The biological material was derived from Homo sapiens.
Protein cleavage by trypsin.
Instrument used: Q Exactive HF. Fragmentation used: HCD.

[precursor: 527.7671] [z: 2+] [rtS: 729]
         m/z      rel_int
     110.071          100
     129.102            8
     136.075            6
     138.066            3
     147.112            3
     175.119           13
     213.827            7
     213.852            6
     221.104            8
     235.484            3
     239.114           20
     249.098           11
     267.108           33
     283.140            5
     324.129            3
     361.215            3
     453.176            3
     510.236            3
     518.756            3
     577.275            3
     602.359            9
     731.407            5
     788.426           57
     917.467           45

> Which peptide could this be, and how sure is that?
HEGELQSVR
Posterior probability: 99%

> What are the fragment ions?
- 110.071: immonium H
- 788.426: y7
- 917.467: y8
- 267.108: b2
- 239.114: a2
- 175.119: y1
- 249.098: b2-H2O
- 602.359: y5
- 731.407: y6
- 453.176: b4
- 361.215: y3
- 324.129: b3
- 518.756: prec-H2O 2+